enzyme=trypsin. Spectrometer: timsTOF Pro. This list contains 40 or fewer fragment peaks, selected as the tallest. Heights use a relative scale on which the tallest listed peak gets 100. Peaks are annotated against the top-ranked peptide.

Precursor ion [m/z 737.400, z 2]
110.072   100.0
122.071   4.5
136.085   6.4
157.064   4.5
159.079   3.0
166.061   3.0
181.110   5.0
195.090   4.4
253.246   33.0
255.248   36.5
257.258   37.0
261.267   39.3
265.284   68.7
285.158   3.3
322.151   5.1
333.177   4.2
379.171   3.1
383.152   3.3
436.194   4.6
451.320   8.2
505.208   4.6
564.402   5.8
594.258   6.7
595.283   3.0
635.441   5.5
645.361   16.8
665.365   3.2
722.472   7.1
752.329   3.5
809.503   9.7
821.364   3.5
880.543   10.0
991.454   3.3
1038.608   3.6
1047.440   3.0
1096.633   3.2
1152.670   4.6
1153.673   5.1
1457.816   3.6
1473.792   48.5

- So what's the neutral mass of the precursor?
  Using (m/z − 1.00728) × 2, the mass is 1472.785 Da.

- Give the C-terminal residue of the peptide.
  Lysine (K)

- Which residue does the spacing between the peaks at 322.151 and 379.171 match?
  The gap equals 57.020 and corresponds to glycine (G), which has a residue mass of 57.021.

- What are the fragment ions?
  * 451.320 = y1
* 564.402 = y2
* 635.441 = y3
* 722.472 = y4
* 809.503 = y5
* 880.543 = y6
* 1038.608 = y8
* 645.361 = y11++
* 322.151 = b3
* 379.171 = b4
* 436.194 = b5
* 594.258 = b7
* 752.329 = b9
* 505.208 = b6-H2O
* 1473.792 = precursor
* 110.072 = immonium H

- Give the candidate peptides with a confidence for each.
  {"[+42.0106]-AAHGGSAASSALK[+304.2071]": 0.99}

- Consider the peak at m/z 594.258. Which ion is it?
  m/z: 594.258 | Ion: b7 | Description: the first 7 residues (AAHGGSA), charge 1+

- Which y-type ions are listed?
  y1, y2, y3, y4, y5, y6, y8 and y11.